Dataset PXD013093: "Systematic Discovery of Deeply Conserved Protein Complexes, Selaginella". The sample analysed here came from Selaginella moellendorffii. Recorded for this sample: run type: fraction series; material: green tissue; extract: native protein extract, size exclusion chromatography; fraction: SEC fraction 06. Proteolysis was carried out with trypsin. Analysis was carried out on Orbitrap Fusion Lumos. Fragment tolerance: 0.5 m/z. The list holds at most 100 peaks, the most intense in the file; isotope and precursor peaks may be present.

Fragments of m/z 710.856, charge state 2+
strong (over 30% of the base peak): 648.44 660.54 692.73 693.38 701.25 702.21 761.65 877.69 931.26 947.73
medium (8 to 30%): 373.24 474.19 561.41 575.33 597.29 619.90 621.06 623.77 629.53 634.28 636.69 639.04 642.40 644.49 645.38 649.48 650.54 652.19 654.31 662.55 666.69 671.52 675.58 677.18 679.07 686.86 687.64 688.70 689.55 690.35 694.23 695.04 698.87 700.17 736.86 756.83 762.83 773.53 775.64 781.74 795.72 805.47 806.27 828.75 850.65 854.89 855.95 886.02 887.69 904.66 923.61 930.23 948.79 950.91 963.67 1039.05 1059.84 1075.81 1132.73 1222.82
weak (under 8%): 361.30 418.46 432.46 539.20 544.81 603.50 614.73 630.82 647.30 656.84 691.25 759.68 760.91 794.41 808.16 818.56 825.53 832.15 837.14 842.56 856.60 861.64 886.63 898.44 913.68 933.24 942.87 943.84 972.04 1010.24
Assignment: TPFQWLSEAWR
Reliability: 99%
Next best: nothing close
Modifications: none | Theoretical neutral mass: 1419.6935 Da | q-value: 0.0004 | Observed mass: 1419.697 Da
Explained peaks: 361.30 -> y2 | 432.46 -> y3 | 561.41 -> y4 | 648.44 -> y5 | 761.65 -> y6 | 947.73 -> y7 | 1075.81 -> y8 | 1222.82 -> y9 | 660.54 -> b5 | 773.53 -> b6 | 842.56 -> b7-H2O | 702.21 -> p-H2O²⁺ | 649.48 -> y5 iso1 | 762.83 -> y6 iso1 | 948.79 -> y7 iso1